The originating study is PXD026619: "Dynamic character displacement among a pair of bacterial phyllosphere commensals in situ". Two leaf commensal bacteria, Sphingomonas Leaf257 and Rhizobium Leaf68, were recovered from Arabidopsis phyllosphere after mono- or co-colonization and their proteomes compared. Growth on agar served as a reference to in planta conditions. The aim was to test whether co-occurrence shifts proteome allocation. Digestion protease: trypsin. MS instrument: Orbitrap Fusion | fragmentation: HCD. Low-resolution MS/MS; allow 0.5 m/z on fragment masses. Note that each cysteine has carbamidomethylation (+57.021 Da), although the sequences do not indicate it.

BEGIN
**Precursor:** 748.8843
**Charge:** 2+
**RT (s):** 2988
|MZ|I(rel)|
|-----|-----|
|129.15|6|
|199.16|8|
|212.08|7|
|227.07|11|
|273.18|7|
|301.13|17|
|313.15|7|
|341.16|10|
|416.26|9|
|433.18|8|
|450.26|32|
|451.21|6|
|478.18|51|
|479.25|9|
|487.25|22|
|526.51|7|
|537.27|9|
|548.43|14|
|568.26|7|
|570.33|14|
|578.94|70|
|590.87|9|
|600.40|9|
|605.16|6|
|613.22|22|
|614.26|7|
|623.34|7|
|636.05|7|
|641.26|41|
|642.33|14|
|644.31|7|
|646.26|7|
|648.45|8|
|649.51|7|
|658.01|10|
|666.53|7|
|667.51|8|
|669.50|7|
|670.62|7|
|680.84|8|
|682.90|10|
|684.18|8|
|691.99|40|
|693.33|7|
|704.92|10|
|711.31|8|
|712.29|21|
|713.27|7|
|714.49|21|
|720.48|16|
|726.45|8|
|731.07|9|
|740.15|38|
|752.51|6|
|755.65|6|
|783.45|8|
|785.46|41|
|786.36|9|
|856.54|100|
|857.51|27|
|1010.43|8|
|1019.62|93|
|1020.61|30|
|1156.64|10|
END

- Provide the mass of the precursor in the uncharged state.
  That works out to 1495.754 Da: (m/z − 1.00728) × 2.

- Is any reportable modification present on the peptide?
  Negative.

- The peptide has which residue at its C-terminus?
  G (glycine).

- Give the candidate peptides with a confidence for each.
  GGPEHYAANIAALRG [0.99]

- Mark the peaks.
  856.54 -> y9+, 1019.62 -> y10+, 578.94 -> y11++, 478.18 -> b5+, 785.46 -> y8+, 641.26 -> b6+, 691.99 -> y13++, 740.15 -> precursor-H2O++, 450.26 -> a5+, 1020.61 -> y10+ 13C, 857.51 -> y9+ 13C, 487.25 -> y5+, 613.22 -> a6+, 714.49 -> y7+, 712.29 -> b7+, 720.48 -> y14++, 642.33 -> b6+ 13C, 682.90 -> y13-H2O++, 1156.64 -> y11+, 341.16 -> b4+, 479.25 -> b5+ 13C, 416.26 -> y4+, 600.40 -> y6+, 786.36 -> y8+ 13C, 783.45 -> b8+, 1010.43 -> b10+, 313.15 -> a4+, 623.34 -> b6-H2O+, 713.27 -> b7+ 13C, 212.08 -> b3+

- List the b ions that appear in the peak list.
  b3, b4, b5, b6, b7, b8 and b10.

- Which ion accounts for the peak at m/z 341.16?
  m/z 341.16 is b4+: the first 4 residues (GGPE), charge 1+.